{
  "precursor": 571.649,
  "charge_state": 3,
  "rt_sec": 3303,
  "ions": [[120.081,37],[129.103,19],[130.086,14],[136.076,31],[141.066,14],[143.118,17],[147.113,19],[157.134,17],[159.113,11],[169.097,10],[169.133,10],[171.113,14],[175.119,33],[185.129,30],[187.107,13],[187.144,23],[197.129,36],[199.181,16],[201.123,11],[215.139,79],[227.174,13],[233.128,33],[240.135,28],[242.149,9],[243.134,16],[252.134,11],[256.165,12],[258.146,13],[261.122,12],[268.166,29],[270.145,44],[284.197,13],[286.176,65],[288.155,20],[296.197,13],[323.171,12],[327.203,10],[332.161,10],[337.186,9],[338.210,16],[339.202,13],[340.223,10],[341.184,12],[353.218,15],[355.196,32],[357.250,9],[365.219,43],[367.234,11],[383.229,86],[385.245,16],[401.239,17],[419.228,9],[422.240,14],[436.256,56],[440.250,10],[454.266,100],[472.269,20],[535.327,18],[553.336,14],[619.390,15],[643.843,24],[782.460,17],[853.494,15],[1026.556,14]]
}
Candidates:
1) ELLAPYAEKYFAAVK, probability 90%
Chemical formula: C83H125N17O22 | Calculated monoisotopic mass: 1711.9185 Da | Cleavages seen: 6 of 14 | From protein: Aminopeptidase N (pepN, A0ABY6I568) | Organism: Streptomyces peucetius | Stretches of unproven order: E1-L2, L3-A4, P5-Y6, A7-Y10, F11-A12, A13-V14
Peaks accounted for:
147.113 → y1
159.113 → y3^2+
535.327 → y5
268.166 → y5^2+
1026.556 → y9
643.843 → y11^2+
243.134 → b2
129.103 → y1-H2O
130.086 → y1-NH3
341.184 → y6-NH3^2+
338.210 → b3-H2O
215.139 → a2
242.149 → int. AAV
332.161 → int. APY
120.081 → immonium F
136.076 → immonium Y

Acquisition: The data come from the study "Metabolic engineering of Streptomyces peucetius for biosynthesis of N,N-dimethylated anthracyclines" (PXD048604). Derived from Streptomyces peucetius subsp. caesius. Peptides were generated by digestion with trypsin. For these measurements the instrument was Q Exactive HF and fragmentation was done by HCD.